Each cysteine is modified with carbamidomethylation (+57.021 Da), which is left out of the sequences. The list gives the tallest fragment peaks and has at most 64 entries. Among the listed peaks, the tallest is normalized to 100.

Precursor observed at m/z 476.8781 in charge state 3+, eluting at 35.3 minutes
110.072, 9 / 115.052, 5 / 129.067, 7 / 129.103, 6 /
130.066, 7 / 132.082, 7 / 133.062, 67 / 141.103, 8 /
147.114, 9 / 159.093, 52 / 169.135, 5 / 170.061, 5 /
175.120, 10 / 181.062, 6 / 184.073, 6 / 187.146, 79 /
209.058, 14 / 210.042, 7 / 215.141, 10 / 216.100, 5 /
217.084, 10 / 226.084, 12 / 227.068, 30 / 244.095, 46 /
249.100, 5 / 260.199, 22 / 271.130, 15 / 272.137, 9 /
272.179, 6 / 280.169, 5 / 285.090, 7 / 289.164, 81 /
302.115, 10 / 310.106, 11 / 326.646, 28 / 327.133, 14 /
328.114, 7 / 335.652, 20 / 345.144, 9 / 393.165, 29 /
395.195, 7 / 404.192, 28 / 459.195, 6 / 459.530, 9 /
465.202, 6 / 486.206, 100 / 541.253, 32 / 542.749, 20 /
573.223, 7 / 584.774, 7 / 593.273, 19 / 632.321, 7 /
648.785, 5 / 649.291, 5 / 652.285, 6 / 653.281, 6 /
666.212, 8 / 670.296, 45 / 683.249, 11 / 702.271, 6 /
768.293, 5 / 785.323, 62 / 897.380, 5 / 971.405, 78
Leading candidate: N[+0.9840]QTIWDEHDNR (more likely than not); alternatively NQ[+0.9840]TIWDEHDNR (less likely)
Measured neutral mass: 1427.612 Da
Matched peaks, assuming the first:
110.072  imm H
159.093  imm W
175.120  y1
187.146  internal TI-CO
215.141  internal TI
216.100  a2
226.084  b2-H2O
227.068  b2-NH3
244.095  b2
271.130  y4^2
272.137  y2-NH3
289.164  y2
302.115  internal WD
326.646  y5-H2O^2
327.133  b3-H2O
328.114  b3-NH3
335.652  y5^2
345.144  b3
393.165  y6^2
404.192  y3
486.206  y7^2
541.253  y4
542.749  y8^2
593.273  y9^2
648.785  y10-NH3^2
649.291  y10-NH3^2 13C
652.285  y5-H2O
670.296  y5
768.293  y6-NH3
785.323  y6
971.405  y7

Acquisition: The sample under study is from Homo sapiens. Ion dissociation was performed by HCD.